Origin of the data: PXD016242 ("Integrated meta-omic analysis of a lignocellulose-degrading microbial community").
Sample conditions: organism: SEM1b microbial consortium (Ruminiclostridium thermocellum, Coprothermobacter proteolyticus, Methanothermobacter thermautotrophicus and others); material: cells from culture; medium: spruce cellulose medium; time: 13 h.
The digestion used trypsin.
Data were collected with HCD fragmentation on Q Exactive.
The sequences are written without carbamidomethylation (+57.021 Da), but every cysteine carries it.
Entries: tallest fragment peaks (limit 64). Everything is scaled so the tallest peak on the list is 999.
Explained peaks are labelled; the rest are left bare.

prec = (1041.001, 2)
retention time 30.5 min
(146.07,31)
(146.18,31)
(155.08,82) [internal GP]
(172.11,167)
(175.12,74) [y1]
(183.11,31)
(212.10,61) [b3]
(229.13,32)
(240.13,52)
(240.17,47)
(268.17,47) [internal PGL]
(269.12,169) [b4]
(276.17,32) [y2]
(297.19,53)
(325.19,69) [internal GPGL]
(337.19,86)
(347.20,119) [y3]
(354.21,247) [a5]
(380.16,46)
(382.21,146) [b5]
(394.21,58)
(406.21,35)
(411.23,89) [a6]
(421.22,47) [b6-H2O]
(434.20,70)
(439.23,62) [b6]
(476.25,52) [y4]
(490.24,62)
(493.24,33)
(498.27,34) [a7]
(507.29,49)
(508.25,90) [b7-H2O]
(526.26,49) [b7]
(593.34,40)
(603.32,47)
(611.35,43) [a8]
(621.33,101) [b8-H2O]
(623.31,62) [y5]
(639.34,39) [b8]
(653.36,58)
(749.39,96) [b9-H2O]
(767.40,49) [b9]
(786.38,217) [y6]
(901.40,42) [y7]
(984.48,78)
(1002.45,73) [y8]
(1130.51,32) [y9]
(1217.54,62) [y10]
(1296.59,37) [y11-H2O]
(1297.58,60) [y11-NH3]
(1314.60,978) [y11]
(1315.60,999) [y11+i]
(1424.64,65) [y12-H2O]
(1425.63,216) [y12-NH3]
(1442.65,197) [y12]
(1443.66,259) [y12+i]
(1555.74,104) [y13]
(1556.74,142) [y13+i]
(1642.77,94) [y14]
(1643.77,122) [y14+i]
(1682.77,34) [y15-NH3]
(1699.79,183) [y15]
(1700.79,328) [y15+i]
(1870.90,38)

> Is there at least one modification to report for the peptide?
Yes, it bears deamidation on Q17.

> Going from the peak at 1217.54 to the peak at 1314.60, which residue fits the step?
Delta = 97.06; match: proline (P) (residue mass 97.05).

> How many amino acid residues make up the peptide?
Peptide length = 20 residues.

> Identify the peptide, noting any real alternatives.
GGPGLGSIQPSQTDYFQ[Deamidated]ATR - 99%

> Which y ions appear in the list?
y1, y2, y3, y4, y5, y6, y7, y8, y9, y10, y11, y12, y13, y14 and y15.

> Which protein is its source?
2-oxoglutarate ferredoxin oxidoreductase subunit alpha (SAMN05660923_01080, A0A1H2VD18, Tepidimicrobium xylanilyticum), residues 107 to 126.